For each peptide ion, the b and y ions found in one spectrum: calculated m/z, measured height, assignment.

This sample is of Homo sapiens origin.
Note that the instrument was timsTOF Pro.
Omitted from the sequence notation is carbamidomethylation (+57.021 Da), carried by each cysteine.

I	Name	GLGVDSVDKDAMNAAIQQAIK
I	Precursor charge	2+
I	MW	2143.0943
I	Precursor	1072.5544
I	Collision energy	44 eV
m/z	Relative intensity	Ion
228.134	55.6	b3
327.203	41.4	b4
331.234	100.0	y3
459.293	40.4	y4
529.262	70.7	b6
587.351	58.6	y5
700.435	43.4	y6
743.357	88.9	b8
771.472	55.6	y7
842.509	36.4	y8
871.452	10.1	b9
986.479	12.1	b10
1057.516	42.4	b11
1188.557	22.2	b12
1401.752	43.4	y13
END

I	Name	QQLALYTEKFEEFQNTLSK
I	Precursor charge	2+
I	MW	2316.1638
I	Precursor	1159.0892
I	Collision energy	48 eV
m/z	Relative intensity	Ion
257.124	40.6	b2
370.208	40.6	b3
441.246	41.5	b4
448.277	60.4	y4
554.330	57.6	b5
562.320	38.7	y5
690.378	19.8	y6
717.393	100.0	b6
818.441	9.4	b7
837.446	19.8	y7
966.489	9.4	y8
1370.695	21.7	y11
END

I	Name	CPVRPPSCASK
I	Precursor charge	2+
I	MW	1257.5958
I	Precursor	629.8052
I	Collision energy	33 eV
m/z	Relative intensity	Ion
513.260	100.0	b4
707.366	40.2	b6
746.350	41.1	y7
1001.520	39.3	y9
1025.466	38.4	b9
1112.498	42.0	b10
END

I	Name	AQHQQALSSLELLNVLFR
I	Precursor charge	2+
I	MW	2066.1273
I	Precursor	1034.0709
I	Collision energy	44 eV
m/z	Relative intensity	Ion
337.162	57.0	b3
435.271	68.6	y3
465.220	74.4	b4
534.340	62.8	y4
593.279	50.0	b5
648.383	73.2	y5
664.316	76.8	b6
761.467	38.4	y6
777.400	100.0	b7
864.432	12.8	b8
874.551	32.6	y7
1003.594	45.3	y8
1064.548	26.7	b10
1116.678	30.2	y9
1193.591	27.9	b11
1203.710	23.3	y10
1290.742	12.8	y11
1403.826	11.6	y12
1602.921	51.2	y14
END

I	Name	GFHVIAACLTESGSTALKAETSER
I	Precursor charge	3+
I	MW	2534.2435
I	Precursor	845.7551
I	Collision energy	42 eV
m/z	Relative intensity	Ion
304.162	18.2	y2
342.156	100.0	b3
391.194	8.5	y3
410.712	40.6	y7++
441.224	57.7	b4
467.254	18.9	y8++
485.252	20.3	b9++
492.241	16.0	y4
502.772	34.5	y9++
553.296	18.5	y10++
554.309	39.1	b5
596.812	15.7	y11++
600.298	17.1	b11++
621.284	5.0	y5
625.323	10.7	y12++
625.346	52.0	b6
643.814	28.5	b12++
668.839	8.2	y13++
672.324	15.3	b13++
692.321	32.0	y6
696.383	18.5	b7
783.884	15.7	y15++
820.416	26.7	y7
840.426	19.6	y16++
856.413	4.3	b8
858.425	8.2	b17++
920.441	16.7	y17++
922.472	18.9	b18++
933.500	19.9	y8
955.960	37.0	y18++
957.991	12.1	b19++
969.497	3.6	b9
991.478	16.7	y19++
1004.537	9.6	y9
1048.020	52.7	y20++
1070.545	3.9	b10
1097.555	34.5	y21++
1105.585	17.4	y10
1192.617	13.5	y11
1199.588	3.9	b11
1249.638	8.2	y12
1336.670	7.1	y13
1465.713	9.6	y14
1566.761	3.6	y15
END

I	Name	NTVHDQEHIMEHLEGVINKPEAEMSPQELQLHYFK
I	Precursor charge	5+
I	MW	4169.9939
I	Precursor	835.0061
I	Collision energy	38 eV
m/z	Relative intensity	Ion
216.098	43.2	b2
294.181	23.5	y2
452.225	16.1	b4
457.245	60.5	y3
474.769	32.1	y7++
481.210	41.4	b8++
537.752	26.5	b9++
539.290	46.3	y8++
567.252	6.2	b5
594.303	51.2	y4
603.272	24.1	b10++
603.319	61.1	y9++
651.846	100.0	y10++
667.793	42.6	b11++
695.311	46.3	b6
695.362	51.2	y11++
707.388	68.5	y5
736.323	26.5	b12++
792.865	6.8	b13++
824.353	38.3	b7
835.446	31.5	y6
857.386	26.5	b14++
860.922	37.6	y14++
885.897	33.3	b15++
925.443	39.5	y15++
935.431	56.2	b16++
948.530	42.0	y7
961.412	37.6	b8
973.969	31.5	y16++
991.973	57.4	b17++
1048.995	27.1	b18++
1077.573	26.5	y8
1095.038	54.3	y18++
1113.042	65.4	b19++
1205.631	29.0	y9
1229.625	27.1	y21++
1302.684	16.1	y10
1334.579	22.8	b11
END

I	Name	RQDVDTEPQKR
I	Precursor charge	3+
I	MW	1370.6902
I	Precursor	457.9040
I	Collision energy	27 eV
m/z	Relative intensity	Ion
264.666	55.9	y4++
329.188	60.2	y5++
400.194	42.4	b3
431.272	39.8	y3
499.262	8.5	b4
528.325	18.6	y4
614.289	100.0	b5
657.368	42.4	y5
715.337	18.6	b6
844.380	21.2	b7
END

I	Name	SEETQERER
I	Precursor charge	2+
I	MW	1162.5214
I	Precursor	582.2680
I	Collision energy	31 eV
m/z	Relative intensity	Ion
304.162	21.3	y2
346.124	83.0	b3
460.263	23.4	y3
704.273	100.0	b6
717.364	23.4	y5
END

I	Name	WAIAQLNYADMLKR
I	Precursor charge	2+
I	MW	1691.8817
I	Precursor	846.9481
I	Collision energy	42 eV
m/z	Relative intensity	Ion
258.124	92.3	b2
303.214	100.0	y2
371.208	65.4	b3
416.298	40.4	y3
442.245	38.5	b4
547.338	45.2	y4
570.303	38.5	b5
662.365	69.2	y5
683.388	31.7	b6
733.403	49.0	y6
797.430	33.6	b7
896.466	74.0	y7
960.494	27.9	b8
1010.509	30.8	y8
1123.593	47.1	y9
1251.651	41.4	y10
1322.688	33.6	y11
1435.773	30.8	y12
END

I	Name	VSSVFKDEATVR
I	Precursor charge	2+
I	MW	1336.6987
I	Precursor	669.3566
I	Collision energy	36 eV
m/z	Relative intensity	Ion
274.140	26.6	b3
274.187	35.3	y2
375.235	14.0	y3
446.272	46.9	y4
520.277	32.4	b5
575.315	100.0	y5
648.372	21.7	b6
690.342	86.0	y6
763.398	28.5	b7
818.437	40.6	y7
965.505	63.8	y8
1064.526	18.8	b10
1064.573	18.8	y9
1151.605	23.7	y10
1163.594	10.1	b11
1238.638	5.3	y11
END

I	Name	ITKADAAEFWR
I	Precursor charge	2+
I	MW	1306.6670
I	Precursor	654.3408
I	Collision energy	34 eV
m/z	Relative intensity	Ion
637.309	100.0	y4
708.346	68.2	y5
779.383	66.7	y6
894.410	39.4	y7
947.483	77.3	b9
1093.542	19.7	y9
END